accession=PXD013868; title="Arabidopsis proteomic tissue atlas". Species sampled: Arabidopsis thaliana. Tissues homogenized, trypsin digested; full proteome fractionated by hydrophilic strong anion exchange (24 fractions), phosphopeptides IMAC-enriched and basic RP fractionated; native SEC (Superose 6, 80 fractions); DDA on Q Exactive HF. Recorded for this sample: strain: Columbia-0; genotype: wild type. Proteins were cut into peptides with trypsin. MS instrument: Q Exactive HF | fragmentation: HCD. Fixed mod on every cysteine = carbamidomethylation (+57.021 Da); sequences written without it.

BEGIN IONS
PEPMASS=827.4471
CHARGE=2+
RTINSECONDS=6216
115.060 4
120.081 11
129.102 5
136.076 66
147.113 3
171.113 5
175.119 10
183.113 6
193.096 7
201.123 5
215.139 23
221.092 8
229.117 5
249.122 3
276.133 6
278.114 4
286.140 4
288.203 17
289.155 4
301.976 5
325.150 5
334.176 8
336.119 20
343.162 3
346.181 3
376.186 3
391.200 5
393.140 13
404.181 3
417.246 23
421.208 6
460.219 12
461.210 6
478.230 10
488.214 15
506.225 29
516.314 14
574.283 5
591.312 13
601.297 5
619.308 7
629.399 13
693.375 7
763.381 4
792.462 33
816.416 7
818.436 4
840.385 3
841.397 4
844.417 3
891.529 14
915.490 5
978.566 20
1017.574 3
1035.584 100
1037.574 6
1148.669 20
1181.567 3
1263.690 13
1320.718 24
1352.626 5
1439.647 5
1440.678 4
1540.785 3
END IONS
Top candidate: LGYGDIGSVYLVELR
Confidence: very high, 99%
Formula: C76H120N18O23; Theoretical neutral mass: 1652.8774 Da; Precursor mass error: +1.4 ppm; Share of listed intensity explained: 76%; Bond coverage: 13 of 14; Neutral mass: 1652.880 Da; Order not shown by the fragments: L1-G2
Matched peaks:
136.076	imm. Y
171.113	b2
175.119	y1
193.096	int GY-28
201.123	int DI-28
221.092	int GY
229.117	int DI
278.114	int GYG
286.140	int GDI
288.203	y2
334.176	b3
336.119	int YGD
343.162	int GDIG
391.200	b4
393.140	int GYGD
417.246	y3
478.230	a5
488.214	b5-18
506.225	b5
516.314	y4
591.312	a6
601.297	b6-18
619.308	b6
629.399	y5
792.462	y6
818.436	prec-18^2
844.417	b9-18
891.529	y7
978.566	y8
1017.574	y9-18
1035.584	y9
1148.669	y10
1263.690	y11
1320.718	y12